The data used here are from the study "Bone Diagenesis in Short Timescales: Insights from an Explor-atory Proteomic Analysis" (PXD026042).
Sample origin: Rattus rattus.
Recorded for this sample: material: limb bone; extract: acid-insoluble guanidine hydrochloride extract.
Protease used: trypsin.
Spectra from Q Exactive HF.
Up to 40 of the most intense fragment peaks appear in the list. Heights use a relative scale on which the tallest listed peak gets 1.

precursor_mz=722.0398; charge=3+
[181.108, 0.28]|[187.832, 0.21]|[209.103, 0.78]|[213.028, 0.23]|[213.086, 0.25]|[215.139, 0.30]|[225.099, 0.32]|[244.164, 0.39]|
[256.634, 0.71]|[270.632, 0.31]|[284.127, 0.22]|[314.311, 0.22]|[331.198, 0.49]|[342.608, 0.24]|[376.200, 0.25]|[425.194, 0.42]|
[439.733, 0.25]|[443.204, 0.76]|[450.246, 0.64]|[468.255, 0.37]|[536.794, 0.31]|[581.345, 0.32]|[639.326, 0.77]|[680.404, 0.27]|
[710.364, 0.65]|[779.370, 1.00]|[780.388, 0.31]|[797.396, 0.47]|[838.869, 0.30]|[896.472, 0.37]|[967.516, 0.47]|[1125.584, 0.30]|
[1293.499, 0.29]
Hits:
1. HAFSPVASVE(me)SASGE(me)VLHSPK, 0.90
Mods: methylation on E10 and methylation on E15 | Explained intensity: 71% | Measured neutral mass: 2163.098 Da | Residues whose order the peaks leave open: H1-A2, F3-S4, S11-A12, S13-E15, P20-K21
Peaks accounted for:
[181.108, 0.28] a2|[187.832, 0.21] ?|[209.103, 0.78] b2|[213.028, 0.23] ?|[213.086, 0.25] ?|[215.139, 0.30] ?|[225.099, 0.32] int. HS|[244.164, 0.39] y2|
[256.634, 0.71] ?|[270.632, 0.31] b5^2+|[284.127, 0.22] ?|[314.311, 0.22] ?|[331.198, 0.49] y3|[342.608, 0.24] ?|[376.200, 0.25] ?|[425.194, 0.42] b4-H2O|
[439.733, 0.25] b9-H2O^2+|[443.204, 0.76] b4|[450.246, 0.64] y4-H2O|[468.255, 0.37] y4|[536.794, 0.31] ?|[581.345, 0.32] y5|[639.326, 0.77] b6|[680.404, 0.27] y6|
[710.364, 0.65] b7|[779.370, 1.00] b8-H2O|[780.388, 0.31] ?|[797.396, 0.47] b8|[838.869, 0.30] ?|[896.472, 0.37] b9|[967.516, 0.47] y9|[1125.584, 0.30] y11|
[1293.499, 0.29] ?